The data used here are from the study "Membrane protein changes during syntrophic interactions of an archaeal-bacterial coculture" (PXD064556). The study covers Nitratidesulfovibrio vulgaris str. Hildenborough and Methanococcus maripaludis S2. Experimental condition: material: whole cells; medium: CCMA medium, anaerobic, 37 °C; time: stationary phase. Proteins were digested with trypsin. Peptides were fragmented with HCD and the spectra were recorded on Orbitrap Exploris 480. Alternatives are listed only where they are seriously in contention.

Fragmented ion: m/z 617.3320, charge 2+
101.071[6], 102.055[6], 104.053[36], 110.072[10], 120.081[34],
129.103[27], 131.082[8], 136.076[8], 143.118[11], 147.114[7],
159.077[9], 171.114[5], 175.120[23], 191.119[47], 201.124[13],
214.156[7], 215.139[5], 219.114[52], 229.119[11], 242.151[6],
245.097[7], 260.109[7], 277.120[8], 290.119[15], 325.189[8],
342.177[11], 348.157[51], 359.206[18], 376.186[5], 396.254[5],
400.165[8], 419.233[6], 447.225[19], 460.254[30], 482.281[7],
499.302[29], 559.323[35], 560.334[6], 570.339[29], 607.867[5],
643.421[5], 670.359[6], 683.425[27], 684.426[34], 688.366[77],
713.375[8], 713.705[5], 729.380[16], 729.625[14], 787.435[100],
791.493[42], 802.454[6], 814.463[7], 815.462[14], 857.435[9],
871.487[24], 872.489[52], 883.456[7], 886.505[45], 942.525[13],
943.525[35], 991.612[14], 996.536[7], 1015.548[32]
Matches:
- AFEVVEVTPSR (very high, 99%)
Modifications: none
Calculated mass: 1232.6401 Da
Precursor error: +7.6 ppm
Intensity explained: 51%
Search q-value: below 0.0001
Source protein: YbbR family protein (DVU_1281, Q72CK2)
Species: Nitratidesulfovibrio vulgaris
Neutral mass: 1232.649 Da
Annotated peaks: [(787.435, "y7"), (688.366, "y6"), (219.114, "b2"), (348.157, "b3"), (191.119, "a2"), (886.505, "y8"), (559.323, "y5"), (120.081, "imm F"), (1015.548, "y9"), (460.254, "y4"), (175.120, "y1"), (447.225, "b4"), (359.206, "y3"), (201.124, "int(VT)"), (229.119, "int(EV)"), (342.177, "y3-NH3"), (277.120, "int(FE)"), (102.055, "imm E"), (419.233, "a4"), (670.359, "y6-H2O"), (376.186, "int(FEV)")]
Likely co-fragmented peptide: SAMAGMLAPVQR (2+, m/z 616.32): b2 159.077, b3 290.119, y4 499.302, y5 570.339, y6 683.425, y7 814.463, y8 871.487, y9 942.525